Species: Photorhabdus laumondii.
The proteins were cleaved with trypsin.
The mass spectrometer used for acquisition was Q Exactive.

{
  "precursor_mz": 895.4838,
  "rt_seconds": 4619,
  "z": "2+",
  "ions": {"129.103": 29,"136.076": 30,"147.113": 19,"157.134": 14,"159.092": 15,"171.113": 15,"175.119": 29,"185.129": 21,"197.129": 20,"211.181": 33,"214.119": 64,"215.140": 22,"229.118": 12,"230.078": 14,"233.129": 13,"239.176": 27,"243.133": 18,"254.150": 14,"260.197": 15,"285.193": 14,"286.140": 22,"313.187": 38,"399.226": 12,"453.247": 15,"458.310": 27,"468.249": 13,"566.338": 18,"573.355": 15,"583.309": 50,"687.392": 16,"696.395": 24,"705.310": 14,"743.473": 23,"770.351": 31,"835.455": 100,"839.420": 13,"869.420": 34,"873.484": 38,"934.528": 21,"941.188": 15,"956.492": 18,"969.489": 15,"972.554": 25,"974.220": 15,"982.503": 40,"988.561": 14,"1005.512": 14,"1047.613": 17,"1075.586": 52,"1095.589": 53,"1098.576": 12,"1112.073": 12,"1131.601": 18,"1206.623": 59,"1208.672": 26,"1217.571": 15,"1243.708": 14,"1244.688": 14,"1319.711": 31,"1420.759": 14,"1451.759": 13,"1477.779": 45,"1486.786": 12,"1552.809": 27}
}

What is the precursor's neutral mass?
The m/z less the proton mass (1.00728), all multiplied by 2, is 1788.953 Da.

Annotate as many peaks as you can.
147.113 [y1]; 260.197 [y2]; 573.355 [y5]; 743.473 [y7]; 988.561 [y9]; 1075.586 [y10]; 1206.623 [y11]; 1319.711 [y12]; 1420.759 [y13]; 1477.779 [y14]; 214.119 [b3]; 313.187 [b4]; 129.103 [y1-H2O]; 453.247 [b6-H2O]; 566.338 [b7-H2O]; 285.193 [a4]

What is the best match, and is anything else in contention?
#1 GGVVGTLMSNMGLELALK: 99%

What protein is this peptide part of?
Phosphoglucosamine mutase (glmM, Q7MYY3), residues 278 to 295.